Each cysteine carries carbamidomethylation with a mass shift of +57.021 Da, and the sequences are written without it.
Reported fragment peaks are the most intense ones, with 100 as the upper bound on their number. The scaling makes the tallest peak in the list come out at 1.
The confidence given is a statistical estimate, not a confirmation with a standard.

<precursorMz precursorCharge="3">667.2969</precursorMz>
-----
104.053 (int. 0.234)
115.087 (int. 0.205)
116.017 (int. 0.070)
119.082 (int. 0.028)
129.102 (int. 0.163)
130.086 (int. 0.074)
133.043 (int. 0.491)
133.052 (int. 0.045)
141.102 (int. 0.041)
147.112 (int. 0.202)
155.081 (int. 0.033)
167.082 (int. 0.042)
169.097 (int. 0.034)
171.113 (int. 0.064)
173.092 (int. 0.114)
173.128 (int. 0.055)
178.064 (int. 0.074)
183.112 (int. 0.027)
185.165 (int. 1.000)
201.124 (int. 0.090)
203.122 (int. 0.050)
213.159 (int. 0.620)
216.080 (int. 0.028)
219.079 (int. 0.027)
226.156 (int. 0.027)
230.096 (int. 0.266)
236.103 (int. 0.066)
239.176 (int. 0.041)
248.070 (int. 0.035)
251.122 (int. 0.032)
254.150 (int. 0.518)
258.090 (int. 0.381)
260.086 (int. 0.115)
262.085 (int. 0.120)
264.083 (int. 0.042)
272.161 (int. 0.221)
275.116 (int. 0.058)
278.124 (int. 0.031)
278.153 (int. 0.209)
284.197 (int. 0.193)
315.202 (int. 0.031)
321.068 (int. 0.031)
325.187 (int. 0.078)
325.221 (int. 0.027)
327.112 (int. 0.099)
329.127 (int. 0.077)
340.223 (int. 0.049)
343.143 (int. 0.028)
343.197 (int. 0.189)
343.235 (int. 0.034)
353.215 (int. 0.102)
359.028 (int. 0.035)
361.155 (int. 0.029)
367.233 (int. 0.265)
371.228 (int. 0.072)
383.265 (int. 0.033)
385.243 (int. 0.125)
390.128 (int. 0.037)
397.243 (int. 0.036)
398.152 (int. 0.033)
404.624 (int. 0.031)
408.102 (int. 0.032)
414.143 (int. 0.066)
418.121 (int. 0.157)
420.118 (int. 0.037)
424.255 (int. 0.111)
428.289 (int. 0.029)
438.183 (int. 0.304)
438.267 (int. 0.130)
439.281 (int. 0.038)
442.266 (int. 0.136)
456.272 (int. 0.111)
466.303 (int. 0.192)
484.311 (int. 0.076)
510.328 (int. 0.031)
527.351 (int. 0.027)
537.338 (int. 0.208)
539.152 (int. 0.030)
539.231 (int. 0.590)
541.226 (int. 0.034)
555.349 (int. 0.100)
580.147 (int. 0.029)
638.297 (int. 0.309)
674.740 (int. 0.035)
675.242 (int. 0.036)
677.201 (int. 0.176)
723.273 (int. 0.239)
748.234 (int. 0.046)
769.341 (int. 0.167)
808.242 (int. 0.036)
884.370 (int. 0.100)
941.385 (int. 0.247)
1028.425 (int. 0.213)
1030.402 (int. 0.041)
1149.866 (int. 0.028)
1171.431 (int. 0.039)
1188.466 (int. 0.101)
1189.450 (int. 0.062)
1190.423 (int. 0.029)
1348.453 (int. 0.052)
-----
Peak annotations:
* 104.053 = immonium M
* 129.102 = y1-H2O+
* 130.086 = y1-NH3+
* 133.043 = immonium C(cam)
* 141.102 = int. AP-CO
* 147.112 = y1+
* 155.081 = int. AT-H2O
* 169.097 = int. AP
* 171.113 = int. VA
* 173.092 = int. AT
* 173.128 = int. TV-CO
* 183.112 = int. TV-H2O
* 185.165 = a2+
* 201.124 = int. TV
* 213.159 = b2+
* 230.096 = int. PC-CO
* 248.070 = int. CS
* 254.150 = int. VAT-H2O
* 258.090 = int. PC
* 260.086 = int. SGD
* 262.085 = int. TC
* 272.161 = int. VAT
* 278.153 = y2+
* 284.197 = b3+
* 321.068 = int. CC
* 329.127 = int. APC
* 343.143 = int. VTC-H2O
* 343.197 = int. ATVA
* 361.155 = int. VTC
* 367.233 = b4-H2O+
* 371.228 = int. VATV
* 385.243 = b4+
* 408.102 = int. CCS
* 418.121 = int. PCC
* 420.118 = int. CSGD
* 438.183 = y3+
* 466.303 = b5-H2O+
* 484.311 = b5+
* 527.351 = a6+
* 537.338 = b6-H2O+
* 539.231 = y4+
* 555.349 = b6+
* 638.297 = y5+
* 674.740 = y11++
* 675.242 = y11++ isotope
* 677.201 = int. PCCSGD
* 723.273 = y12++
* 769.341 = y6+
* 884.370 = y7+
* 941.385 = y8+
* 1028.425 = y9+
* 1171.431 = y10-NH3+
* 1188.466 = y10+
Candidate sequences: {"IVATVAPCCSGDMVTCMK": "99%"}
Mods: only the fixed ones
Elemental formula: C80H138N22O27S5
Mass error: -0.8 ppm
Share of listed intensity explained: 79%
Cleavages seen: 16 of 17
Observed mass: 1998.869 Da

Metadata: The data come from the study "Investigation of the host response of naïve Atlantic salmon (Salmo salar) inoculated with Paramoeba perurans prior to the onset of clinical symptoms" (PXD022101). Source organism: Salmo salar. Conditions of this sample: material: blood serum. The digesting enzyme was trypsin. Instrument: Q Exactive (fragmentation by HCD).